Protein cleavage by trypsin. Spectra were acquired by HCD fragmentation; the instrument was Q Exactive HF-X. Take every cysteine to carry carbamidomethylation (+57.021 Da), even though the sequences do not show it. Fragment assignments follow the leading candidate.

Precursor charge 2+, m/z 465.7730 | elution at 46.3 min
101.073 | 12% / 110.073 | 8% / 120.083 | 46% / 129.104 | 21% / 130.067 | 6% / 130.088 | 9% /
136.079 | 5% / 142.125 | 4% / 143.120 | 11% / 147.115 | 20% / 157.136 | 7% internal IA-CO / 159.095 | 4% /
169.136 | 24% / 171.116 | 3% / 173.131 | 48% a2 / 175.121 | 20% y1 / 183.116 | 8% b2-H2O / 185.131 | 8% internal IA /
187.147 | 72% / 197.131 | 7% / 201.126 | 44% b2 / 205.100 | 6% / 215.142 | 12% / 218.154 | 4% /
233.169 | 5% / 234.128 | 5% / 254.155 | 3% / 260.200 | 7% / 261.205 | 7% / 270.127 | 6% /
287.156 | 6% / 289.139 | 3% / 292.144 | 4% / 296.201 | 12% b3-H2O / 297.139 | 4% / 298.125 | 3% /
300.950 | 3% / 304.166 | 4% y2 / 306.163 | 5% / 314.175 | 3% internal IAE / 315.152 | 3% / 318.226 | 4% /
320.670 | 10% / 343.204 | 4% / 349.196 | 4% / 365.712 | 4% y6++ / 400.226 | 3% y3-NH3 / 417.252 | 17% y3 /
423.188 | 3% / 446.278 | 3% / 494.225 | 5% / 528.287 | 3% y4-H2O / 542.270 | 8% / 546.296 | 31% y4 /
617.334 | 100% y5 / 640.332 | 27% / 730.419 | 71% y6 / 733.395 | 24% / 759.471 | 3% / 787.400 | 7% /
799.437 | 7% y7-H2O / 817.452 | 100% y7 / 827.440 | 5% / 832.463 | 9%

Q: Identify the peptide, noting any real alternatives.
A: ISIAELER - very strong, 99%

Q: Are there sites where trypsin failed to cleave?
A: Zero.

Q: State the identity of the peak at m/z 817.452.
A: m/z 817.452 is labelled y7, which refers to the last 7 residues (SIAELER), charge 1+.

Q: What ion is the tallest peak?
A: m/z 817.452 is identified as y7, representing the last 7 residues (SIAELER), charge 1+.